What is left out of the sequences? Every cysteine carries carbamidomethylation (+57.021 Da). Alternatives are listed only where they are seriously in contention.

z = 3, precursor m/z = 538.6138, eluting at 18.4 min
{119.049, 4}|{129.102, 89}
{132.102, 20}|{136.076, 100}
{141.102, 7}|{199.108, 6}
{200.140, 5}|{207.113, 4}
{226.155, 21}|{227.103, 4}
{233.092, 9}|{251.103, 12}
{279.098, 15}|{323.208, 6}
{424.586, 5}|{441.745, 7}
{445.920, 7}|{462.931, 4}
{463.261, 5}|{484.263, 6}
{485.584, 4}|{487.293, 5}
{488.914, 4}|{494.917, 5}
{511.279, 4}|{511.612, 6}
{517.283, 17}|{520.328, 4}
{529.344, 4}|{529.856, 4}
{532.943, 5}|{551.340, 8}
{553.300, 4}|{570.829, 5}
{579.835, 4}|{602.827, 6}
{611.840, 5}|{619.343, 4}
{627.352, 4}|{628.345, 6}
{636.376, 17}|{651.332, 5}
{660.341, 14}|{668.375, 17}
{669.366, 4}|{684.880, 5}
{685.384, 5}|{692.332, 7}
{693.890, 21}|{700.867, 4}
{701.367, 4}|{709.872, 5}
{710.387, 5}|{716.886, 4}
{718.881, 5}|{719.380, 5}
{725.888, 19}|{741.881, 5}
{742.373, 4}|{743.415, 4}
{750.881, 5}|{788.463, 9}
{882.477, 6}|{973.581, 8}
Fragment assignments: 132.102 is y1 +L, 788.463 is y7, 973.581 is y9 +GK, 487.293 is y9²⁺, 551.340 is y10²⁺ +K, 668.375 is y12²⁺ +SM(+15.99), 445.920 is y12³⁺, 725.888 is y13²⁺ +D, 484.263 is y13³⁺, 279.098 is b2 +YD, 636.376 is y12-CH4SO²⁺, 693.890 is y13-CH4SO²⁺, 716.886 is y13-H2O²⁺, 251.103 is a2, 517.283 is p-CH4SO³⁺, 532.943 is p-NH3³⁺, 136.076 is imm(Y)
Ranking:
- YDSM(+15.99)KGKGTRDKVL [high, 99%]
Modified residues: oxidation on M4
Chemical formula: C68H116N20O23S
Theoretical neutral mass: 1612.8243 Da
Error: -2.9 ppm
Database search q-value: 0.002
Order not shown by the fragments: S3-M4, G6-K7, G8-V13

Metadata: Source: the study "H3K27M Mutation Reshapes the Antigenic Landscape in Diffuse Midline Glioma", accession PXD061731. The specimen is from Homo sapiens. Sample details: strain: BT245; material: cells; genotype: H3K27M knockout (mutant H3F3A allele disrupted); health: diffuse midline glioma, H3K27-altered; treatment: untreated; medium: tumour stem medium; extract: HLA class I immunoprecipitation (W6/32). The peptides went into the measurement without being digested by a protease. Mass spectrometer Orbitrap Exploris 480, fragmentation HCD.